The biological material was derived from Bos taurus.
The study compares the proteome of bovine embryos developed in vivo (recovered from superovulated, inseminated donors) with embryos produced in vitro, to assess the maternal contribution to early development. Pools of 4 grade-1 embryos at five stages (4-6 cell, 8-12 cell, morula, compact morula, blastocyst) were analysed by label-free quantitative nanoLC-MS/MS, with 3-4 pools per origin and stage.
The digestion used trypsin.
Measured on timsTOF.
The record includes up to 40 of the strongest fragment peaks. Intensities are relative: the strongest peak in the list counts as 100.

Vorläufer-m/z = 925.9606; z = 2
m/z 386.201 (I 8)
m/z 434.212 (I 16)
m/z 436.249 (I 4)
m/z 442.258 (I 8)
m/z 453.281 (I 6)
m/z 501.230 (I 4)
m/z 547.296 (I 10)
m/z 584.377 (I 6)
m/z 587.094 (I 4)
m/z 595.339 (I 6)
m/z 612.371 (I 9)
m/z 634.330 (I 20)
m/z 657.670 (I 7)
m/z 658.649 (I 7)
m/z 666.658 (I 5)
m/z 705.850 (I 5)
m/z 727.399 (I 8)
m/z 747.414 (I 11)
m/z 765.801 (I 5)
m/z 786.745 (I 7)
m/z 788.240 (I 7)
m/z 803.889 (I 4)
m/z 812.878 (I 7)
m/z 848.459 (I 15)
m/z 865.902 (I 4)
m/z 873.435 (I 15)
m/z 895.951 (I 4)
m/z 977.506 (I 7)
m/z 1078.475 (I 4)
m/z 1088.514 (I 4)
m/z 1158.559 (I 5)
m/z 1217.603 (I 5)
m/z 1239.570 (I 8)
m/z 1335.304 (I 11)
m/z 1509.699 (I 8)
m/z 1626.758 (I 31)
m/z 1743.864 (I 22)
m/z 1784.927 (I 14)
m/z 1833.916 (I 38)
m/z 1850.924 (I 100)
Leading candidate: ILNTGLDM[Oxidation]ETLSIC[Carbamidomethyl]VR
Confidence: 0.90
Modified residues: oxidation on M8 and carbamidomethylation on C14 | Elemental formula: C77H135N21O27S2 | Explained intensity: 53% | Protein match: Mitotic spindle organizing protein 1 (MZT1, A0A3Q1MSY2) | Taxon: Bos taurus | Neutral mass: 1849.907 Da
Interpreted peaks:
386.20 int(LNTG)
434.21 y(3)
442.26 b(4)
547.30 y(4)
584.38 a(6)
595.34 b(6)-NH3
612.37 b(6)
634.33 y(5)
727.40 b(7)
747.41 y(6)
803.89 y(14)-H2O^2
812.88 y(14)^2
848.46 y(7)
977.51 y(8)
1217.60 b(11)
1239.57 y(10)
1850.92 parent